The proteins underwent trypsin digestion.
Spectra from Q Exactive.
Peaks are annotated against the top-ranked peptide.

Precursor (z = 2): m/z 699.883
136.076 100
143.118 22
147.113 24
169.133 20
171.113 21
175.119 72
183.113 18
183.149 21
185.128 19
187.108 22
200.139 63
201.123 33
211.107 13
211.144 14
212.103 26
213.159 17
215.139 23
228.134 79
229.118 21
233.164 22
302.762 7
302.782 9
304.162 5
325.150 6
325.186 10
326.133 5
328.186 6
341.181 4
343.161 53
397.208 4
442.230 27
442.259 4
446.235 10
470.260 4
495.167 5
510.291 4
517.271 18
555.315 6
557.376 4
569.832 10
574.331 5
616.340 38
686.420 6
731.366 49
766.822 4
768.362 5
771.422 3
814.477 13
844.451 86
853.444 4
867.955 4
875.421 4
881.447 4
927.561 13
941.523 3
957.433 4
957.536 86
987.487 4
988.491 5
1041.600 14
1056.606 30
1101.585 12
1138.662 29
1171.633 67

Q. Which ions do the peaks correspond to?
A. y8+ 844.45, y9+ 957.54, b2+ 228.13, y1+ 175.12, y11+ 1171.63, a2+ 200.14, b3+ 343.16, y7+ 731.37, y6+ 616.34, int(LD-CO) 201.12, y10+ 1056.61, b4+ 442.23, int(VA-CO) 143.12, int(VA) 171.11, int(LD) 229.12, y5+ 517.27, int(VI) 213.16, b2-NH3+ 211.11, y4+ 446.24, int(LDV) 328.19, b5+ 555.32, b3-H2O+ 325.15, y2+ 304.16, b3-NH3+ 326.13

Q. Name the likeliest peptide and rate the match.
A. NLDVILN(+0.98)VAAAER
Estimated confidence: 0.99
Not ruled out: nothing close

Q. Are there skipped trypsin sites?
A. Count: 0.

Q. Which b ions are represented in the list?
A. b2, b3, b4 and b5.